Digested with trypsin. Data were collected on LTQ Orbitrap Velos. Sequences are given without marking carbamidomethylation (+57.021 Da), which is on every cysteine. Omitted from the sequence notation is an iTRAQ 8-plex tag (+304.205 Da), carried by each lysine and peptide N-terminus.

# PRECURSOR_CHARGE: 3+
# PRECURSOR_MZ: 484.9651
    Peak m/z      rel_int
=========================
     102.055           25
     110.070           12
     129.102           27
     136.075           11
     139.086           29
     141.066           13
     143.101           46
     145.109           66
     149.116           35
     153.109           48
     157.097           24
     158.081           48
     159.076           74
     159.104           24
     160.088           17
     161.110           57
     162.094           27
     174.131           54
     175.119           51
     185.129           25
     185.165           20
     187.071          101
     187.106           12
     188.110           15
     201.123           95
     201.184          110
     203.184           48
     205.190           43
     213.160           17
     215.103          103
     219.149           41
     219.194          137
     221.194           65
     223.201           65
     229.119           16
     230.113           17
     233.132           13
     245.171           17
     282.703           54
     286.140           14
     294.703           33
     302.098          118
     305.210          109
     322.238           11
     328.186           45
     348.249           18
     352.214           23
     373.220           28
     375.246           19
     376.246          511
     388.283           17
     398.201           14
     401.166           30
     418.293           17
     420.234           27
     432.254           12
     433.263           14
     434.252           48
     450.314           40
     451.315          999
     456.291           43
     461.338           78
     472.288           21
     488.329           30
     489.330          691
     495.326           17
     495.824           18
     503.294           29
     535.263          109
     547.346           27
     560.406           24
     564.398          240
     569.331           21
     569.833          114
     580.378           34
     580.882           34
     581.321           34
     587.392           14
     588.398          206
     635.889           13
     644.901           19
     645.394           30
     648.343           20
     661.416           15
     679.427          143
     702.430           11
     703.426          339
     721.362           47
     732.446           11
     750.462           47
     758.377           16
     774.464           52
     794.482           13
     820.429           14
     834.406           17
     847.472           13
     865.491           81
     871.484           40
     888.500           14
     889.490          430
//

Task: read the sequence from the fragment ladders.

The neutral mass is 1451.873 Da for the 3+ precursor at m/z 484.9651.

y series read C-terminus first; origin at water plus a proton (19.018):
y1 451.315: +432.297 = K(+304.21)
y2 564.398: +113.083 = L/I
y3 679.427: +115.029 = D
y4 750.462: +71.035 = A
y5 865.491: +115.029 = D
Gap from the last y ion to MH+: 587.39 = an open gap

Reading the b ions from the N-terminus, with a proton (1.007) as the start:
b1 376.246: +375.239 = A with the terminal +304.21
b2 489.330: +113.084 = L/I
b3 588.398: +99.068 = V
b4 703.426: +115.028 = D
b5 774.464: +71.038 = A
b6 889.490: +115.026 = D
Difference between MH+ less water and the last b ion: 545.38 = a gap that fits K(+304.21) + L/I (order open)

The peptide that matches is ALVDADIK, with a calculated mass of 1451.881 Da. Note that the steps do not separate L from I.

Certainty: secure, 99%
Fragment annotation:
| m/z | ion |
|---|---|
| 159.076 | DA-CO internal |
| 185.165 | LV-CO internal |
| 187.071 | DA internal |
| 187.106 | VD-CO internal |
| 201.123 | DI-CO internal |
| 213.160 | LV internal |
| 215.103 | VD internal |
| 229.119 | DI internal |
| 282.703 | y2++ |
| 286.140 | VDA internal |
| 302.098 | DAD internal |
| 305.210 | tag ion |
| 328.186 | LVD internal |
| 348.249 | a1+ |
| 376.246 | b1+ |
| 401.166 | VDAD internal |
| 451.315 | y1+ |
| 461.338 | a2+ |
| 489.330 | b2+ |
| 560.406 | a3+ |
| 564.398 | y2+ |
| 588.398 | b3+ |
| 661.416 | y3-H2O+ |
| 679.427 | y3+ |
| 703.426 | b4+ |
| 732.446 | y4-H2O+ |
| 750.462 | y4+ |
| 774.464 | b5+ |
| 847.472 | y5-H2O+ |
| 865.491 | y5+ |
| 871.484 | b6-H2O+ |
| 889.490 | b6+ |